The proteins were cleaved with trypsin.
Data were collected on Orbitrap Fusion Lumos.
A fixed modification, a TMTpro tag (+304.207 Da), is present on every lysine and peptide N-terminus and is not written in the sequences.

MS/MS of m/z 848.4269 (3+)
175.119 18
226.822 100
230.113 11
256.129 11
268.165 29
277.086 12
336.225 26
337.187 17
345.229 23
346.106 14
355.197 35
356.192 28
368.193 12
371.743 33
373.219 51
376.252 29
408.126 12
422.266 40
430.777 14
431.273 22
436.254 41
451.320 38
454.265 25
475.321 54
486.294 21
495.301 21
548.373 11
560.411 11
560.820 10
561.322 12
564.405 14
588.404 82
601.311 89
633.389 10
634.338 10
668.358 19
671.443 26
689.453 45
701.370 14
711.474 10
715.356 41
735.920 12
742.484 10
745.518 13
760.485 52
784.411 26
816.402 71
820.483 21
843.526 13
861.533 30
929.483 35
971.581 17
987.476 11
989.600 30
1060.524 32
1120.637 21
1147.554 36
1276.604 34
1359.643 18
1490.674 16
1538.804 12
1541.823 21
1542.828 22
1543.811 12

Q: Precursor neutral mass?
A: 2542.259 Da, which is the difference m/z − 1.00728 multiplied by 3.

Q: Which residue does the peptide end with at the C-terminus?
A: Arginine [R].

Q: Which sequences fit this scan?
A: AVITATQMM(+15.99)ESMITNPMPTR
Assignment confidence: 98%
Alternatives: -

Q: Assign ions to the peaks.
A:
- 175.12: y1
- 230.11: TQ internal
- 277.09: M(+15.99)E internal
- 356.19: y3-NH3
- 373.22: y3
- 376.25: b1
- 408.13: MM(+15.99)E internal
- 475.32: b2
- 560.41: a3
- 588.40: b3
- 601.31: y5
- 671.44: b4-H2O
- 689.45: b4
- 715.36: y6
- 742.48: b5-H2O
- 760.49: b5
- 816.40: y7
- 843.53: b6-H2O
- 861.53: b6
- 929.48: y8
- 971.58: b7-H2O
- 989.60: b7
- 1060.52: y9
- 1120.64: b8
- 1147.55: y10
- 1276.60: y11
- 1359.64: y12-CH4SO
- 1490.67: y13-CH4SO